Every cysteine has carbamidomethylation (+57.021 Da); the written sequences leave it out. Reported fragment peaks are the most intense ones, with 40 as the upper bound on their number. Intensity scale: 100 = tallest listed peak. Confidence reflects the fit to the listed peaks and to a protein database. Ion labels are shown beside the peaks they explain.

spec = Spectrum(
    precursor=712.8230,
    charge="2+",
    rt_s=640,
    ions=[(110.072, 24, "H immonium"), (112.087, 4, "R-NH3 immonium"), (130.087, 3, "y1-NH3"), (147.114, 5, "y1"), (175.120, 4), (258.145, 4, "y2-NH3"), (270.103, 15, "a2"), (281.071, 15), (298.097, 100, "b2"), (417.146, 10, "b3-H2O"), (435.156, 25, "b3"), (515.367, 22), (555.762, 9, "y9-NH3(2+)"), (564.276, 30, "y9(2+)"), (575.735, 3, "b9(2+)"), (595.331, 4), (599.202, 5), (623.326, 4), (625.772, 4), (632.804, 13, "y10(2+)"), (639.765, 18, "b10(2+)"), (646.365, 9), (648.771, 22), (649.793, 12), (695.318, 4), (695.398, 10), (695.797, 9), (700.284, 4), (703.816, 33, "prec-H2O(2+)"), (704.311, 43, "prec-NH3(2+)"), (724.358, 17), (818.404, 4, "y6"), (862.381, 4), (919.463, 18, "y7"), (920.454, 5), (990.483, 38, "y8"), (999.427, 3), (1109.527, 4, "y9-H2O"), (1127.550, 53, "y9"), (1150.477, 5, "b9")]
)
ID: CHHATEREEQK, 0.99
Modifications: only the fixed ones
Molecular formula: C56H89N21O21S
Theoretical neutral mass: 1423.6263 Da
Error: +3.6 ppm
Explained intensity: 75%
Cleavages seen: 7 of 10
Source protein: Serine palmitoyltransferase 2 (SPTLC2, O15270)
Location: 99-109
Organism: Homo sapiens
Neutral mass: 1423.631 Da

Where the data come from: The sample was obtained from Homo sapiens. The sample: material: cell line; strain: TOV112D. The protease here was trypsin. Fragmentation used: HCD.